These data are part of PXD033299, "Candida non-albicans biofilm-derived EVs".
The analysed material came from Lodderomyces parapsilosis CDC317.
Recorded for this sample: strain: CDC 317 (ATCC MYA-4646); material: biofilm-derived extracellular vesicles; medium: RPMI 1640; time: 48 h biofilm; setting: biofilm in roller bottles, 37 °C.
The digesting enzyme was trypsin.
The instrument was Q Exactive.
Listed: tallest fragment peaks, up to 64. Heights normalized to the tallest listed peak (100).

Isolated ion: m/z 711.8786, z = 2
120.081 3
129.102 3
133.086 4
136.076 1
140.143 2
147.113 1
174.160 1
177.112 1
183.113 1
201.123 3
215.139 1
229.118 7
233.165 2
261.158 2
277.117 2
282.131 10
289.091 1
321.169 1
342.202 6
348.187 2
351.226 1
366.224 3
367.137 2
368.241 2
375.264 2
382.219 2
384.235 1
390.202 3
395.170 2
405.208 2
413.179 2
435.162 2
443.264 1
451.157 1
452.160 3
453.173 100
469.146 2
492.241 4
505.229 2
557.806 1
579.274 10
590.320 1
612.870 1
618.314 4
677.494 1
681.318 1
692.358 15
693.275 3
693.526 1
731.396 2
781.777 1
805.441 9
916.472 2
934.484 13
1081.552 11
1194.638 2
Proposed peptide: LDLFEILSSGSNK
Reliability: 99%
Mods: none
Calculated monoisotopic mass: 1421.7402 Da
Intensity explained: 39%
Bonds covered: 11 of 12
Species: Candida parapsilosis
Measured neutral mass: 1421.743 Da
Peptide ends: one end was not made by the enzyme
Order not fixed by the main ion series: L1-D2
Peak assignments:
- 147.113: y1
- 261.158: y2
- 348.187: y3
- 405.208: y4
- 492.241: y5
- 579.274: y6
- 692.358: y7
- 805.441: y8
- 934.484: y9
- 1081.552: y10
- 1194.638: y11
- 229.118: b2
- 342.202: b3
- 618.314: b5
- 731.396: b6
- 129.102: y1-H2O
- 916.472: y9-H2O
- 201.123: a2
- 590.320: a5
- 390.202: internal LFE
- 505.229: internal DLFE
- 120.081: immonium F